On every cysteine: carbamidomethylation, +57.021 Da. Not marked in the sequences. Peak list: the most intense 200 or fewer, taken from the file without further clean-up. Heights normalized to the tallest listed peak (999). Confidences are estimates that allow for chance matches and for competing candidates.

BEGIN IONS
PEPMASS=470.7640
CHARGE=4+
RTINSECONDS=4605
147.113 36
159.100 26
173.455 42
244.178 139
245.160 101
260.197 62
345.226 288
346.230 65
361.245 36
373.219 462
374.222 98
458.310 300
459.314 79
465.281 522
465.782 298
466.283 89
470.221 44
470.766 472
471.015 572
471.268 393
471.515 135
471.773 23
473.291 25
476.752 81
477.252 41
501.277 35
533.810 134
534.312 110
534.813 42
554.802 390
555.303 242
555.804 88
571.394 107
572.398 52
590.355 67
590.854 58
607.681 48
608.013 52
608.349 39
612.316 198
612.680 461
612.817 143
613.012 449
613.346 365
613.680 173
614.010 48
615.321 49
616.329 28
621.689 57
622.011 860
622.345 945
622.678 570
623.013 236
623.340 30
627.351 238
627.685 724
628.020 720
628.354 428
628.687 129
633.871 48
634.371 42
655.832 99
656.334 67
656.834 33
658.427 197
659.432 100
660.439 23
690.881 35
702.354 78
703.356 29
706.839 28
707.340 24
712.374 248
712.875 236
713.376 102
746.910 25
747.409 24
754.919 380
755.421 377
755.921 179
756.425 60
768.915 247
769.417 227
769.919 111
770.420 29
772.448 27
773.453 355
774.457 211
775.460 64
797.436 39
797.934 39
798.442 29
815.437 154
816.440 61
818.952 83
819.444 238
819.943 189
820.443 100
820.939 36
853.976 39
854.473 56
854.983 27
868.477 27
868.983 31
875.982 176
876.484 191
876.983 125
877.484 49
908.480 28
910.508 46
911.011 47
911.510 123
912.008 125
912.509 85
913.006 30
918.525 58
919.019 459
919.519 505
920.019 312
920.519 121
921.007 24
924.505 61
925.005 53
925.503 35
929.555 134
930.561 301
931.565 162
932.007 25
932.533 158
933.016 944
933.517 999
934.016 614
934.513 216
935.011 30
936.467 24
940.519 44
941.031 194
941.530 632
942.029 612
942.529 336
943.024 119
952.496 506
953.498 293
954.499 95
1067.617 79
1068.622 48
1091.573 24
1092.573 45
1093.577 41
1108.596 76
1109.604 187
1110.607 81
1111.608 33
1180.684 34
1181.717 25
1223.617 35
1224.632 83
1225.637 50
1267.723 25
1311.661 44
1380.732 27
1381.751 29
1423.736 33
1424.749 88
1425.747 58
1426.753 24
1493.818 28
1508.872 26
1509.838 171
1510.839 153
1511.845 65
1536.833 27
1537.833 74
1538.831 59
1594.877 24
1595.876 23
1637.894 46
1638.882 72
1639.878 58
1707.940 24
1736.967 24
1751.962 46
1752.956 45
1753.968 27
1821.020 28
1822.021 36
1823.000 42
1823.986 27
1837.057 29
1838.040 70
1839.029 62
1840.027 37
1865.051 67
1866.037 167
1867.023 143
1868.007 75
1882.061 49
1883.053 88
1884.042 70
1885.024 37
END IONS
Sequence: QVQQNSLHRDSLLTLK, 99%
Elemental formula: C80H138N26O26
Matched intensity: 43%
From protein: Intersectin-1 (Itsn1, Q9Z0R4)
Position in protein: 553-568
Observed mass: 1879.027 Da
Order not fixed by the main ion series: none
Annotated peaks:
- y1, 147.113
- z2, 244.178
- c2, 245.160
- y2, 260.197
- z3, 345.226
- z3 M+1, 346.230
- y3, 361.245
- c3, 373.219
- c3 M+1, 374.222
- z4, 458.310
- z4 M+1, 459.314
- z8²⁺, 465.281
- z8²⁺ M+1, 465.782
- z8²⁺ M+2, 466.283
- parent⁴⁺, 470.766
- parent⁴⁺ M+1, 471.015
- parent⁴⁺ M+2, 471.268
- parent⁴⁺ M+3, 471.515
- c8²⁺, 476.752
- c8²⁺ M+1, 477.252
- c4, 501.277
- z9²⁺, 533.810
- z9²⁺ M+1, 534.312
- z9²⁺ M+2, 534.813
- c9²⁺, 554.802
- c9²⁺ M+1, 555.303
- c9²⁺ M+2, 555.804
- z5, 571.394
- z5+H, 572.398
- z10²⁺, 590.355
- z10²⁺ M+1, 590.854
- parent³⁺, 627.351
- z11²⁺, 633.871
- z11²⁺ M+1, 634.371
- c11²⁺, 655.832
- c11²⁺ M+1, 656.334
- c11²⁺ M+2, 656.834
- z6, 658.427
- z6+H, 659.432
- z6+H M+1, 660.439
- c6, 702.354
- c6 M+1, 703.356
- c12²⁺, 712.374
- c12²⁺ M+1, 712.875
- c12²⁺ M+2, 713.376
- z13²⁺, 754.919
- z13²⁺ M+1, 755.421
- z13²⁺ M+2, 755.921
- z13²⁺ M+3, 756.425
- c13²⁺, 768.915
- c13²⁺ M+1, 769.417
- c13²⁺ M+2, 769.919
- c13²⁺ M+3, 770.420
- z7, 773.453
- z7+H, 774.457
- z7+H M+1, 775.460
- c7, 815.437
- c7 M+1, 816.440
- z14²⁺, 818.952
- c14²⁺, 819.444
- c14²⁺ M+1, 819.943
- c14²⁺ M+2, 820.443
- c14²⁺ M+3, 820.939
- z15²⁺, 868.477
- z15²⁺ M+1, 868.983
- c15²⁺, 875.982
- c15²⁺ M+1, 876.484
- c15²⁺ M+2, 876.983
- c15²⁺ M+3, 877.484
- z8+H, 930.561
- z8+H M+1, 931.565
- parent²⁺, 940.519
- c8, 952.496
- c8 M+1, 953.498
- c8 M+2, 954.499
- z9+H, 1067.617
- z9+H M+1, 1068.622
- c9, 1108.596
- c10, 1223.617
- c12, 1423.736
- z13+H, 1509.838
- z13+H M+1, 1510.839
- z13+H M+2, 1511.845
- c13, 1536.833
- z14+H, 1637.894
- z15+H, 1736.967

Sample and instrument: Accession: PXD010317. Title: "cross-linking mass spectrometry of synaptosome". Species: Mus musculus. Proteins were digested with trypsin. Precursors were fragmented using ETD; instrument: LTQ Orbitrap Elite.